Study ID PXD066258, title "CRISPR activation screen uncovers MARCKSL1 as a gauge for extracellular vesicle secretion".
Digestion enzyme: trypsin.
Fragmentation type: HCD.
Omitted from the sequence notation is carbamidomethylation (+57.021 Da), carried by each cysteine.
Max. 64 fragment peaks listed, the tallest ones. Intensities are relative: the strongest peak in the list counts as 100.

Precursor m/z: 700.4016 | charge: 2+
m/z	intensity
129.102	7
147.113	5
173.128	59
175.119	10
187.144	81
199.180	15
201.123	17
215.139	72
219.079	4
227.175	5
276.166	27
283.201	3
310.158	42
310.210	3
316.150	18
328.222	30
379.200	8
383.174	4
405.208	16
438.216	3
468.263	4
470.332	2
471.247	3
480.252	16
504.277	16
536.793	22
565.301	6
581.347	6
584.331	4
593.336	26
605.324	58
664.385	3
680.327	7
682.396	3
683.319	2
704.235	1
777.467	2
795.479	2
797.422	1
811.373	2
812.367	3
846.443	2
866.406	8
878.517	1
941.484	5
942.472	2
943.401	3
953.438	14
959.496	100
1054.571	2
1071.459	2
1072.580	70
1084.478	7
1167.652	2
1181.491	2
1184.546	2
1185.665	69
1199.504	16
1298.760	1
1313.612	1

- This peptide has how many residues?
  Its length is 10 residues.

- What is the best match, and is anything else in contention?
  TLLIK(bio)TVETR (confidence 0.90)

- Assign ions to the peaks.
  - 959.50: y6
- 187.14: a2
- 215.14: b2
- 1072.58: y7
- 1185.67: y8
- 173.13: internal TV-CO
- 605.32: y5
- 328.22: b3
- 276.17: y2
- 593.34: y8 2+
- 536.79: y7 2+
- 201.12: internal TV
- 504.28: y4
- 405.21: y3
- 480.25: y6 2+
- 199.18: internal LL-CO
- 175.12: y1
- 581.35: internal LIK(bio)
- 227.18: internal LL
- 941.48: y6-H2O
- 584.33: y8-H2O 2+
- 468.26: internal IK(bio)
- 310.21: b3-H2O
- 471.25: y6-H2O 2+
- 682.40: internal LIK(bio)T
- 1054.57: y7-H2O
- 795.48: b5
- 1167.65: y8-H2O
- 777.47: b5-H2O
- 942.47: y6-NH3
- 878.52: b6-H2O

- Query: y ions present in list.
  y1, y2, y3, y4, y5, y6, y7 and y8.

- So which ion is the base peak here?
  The peak at m/z 959.496 is assigned to y6, which represents the last 6 residues (KTVETR), charge 1+.

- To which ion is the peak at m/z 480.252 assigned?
  m/z 480.252 represents y6 2+, namely the last 6 residues (KTVETR), charge 2+.